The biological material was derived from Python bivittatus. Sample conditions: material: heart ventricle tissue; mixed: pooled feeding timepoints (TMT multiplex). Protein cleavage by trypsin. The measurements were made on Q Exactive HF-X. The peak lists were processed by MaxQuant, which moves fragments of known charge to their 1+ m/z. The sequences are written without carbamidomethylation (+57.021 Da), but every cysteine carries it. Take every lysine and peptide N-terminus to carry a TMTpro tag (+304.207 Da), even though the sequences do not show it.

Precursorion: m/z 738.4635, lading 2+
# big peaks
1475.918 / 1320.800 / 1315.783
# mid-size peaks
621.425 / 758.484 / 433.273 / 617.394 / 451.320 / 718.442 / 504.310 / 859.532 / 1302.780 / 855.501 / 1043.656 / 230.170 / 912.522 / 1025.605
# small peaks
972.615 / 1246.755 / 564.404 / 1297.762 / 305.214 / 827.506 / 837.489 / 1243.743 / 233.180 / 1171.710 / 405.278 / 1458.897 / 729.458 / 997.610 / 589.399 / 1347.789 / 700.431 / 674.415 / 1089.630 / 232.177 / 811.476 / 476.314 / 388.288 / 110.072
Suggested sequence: QALTHGLK
ID confidence: firm
Formula: C54[13C]14H116N14[15N]4O17 | Mass error: +0.5 ppm | Intensity explained: 65% | Backbone bonds with an ion: 7 of 7 | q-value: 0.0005 | Protein: Aconitate hydratase, mitochondrial (ACO2, A0A9F2KV47) | Protein's organism: Python bivittatus | Order taken from the database: none
Peak identities:
m/z 110.072: immonium H
m/z 305.214: cleaved tag
m/z 405.278: a1
m/z 433.273: b1
m/z 451.320: y1
m/z 476.314: a2
m/z 504.310: b2
m/z 564.404: y2
m/z 589.399: a3
m/z 617.394: b3
m/z 621.425: y3
m/z 700.431: b4-H2O
m/z 718.442: b4
m/z 729.458: parent-H2O++
m/z 758.484: y4
m/z 827.506: a5
m/z 837.489: b5-H2O
m/z 855.501: b5
m/z 859.532: y5
m/z 912.522: b6
m/z 972.615: y6
m/z 997.610: a7
m/z 1025.605: b7
m/z 1043.656: y7
m/z 1475.918: parent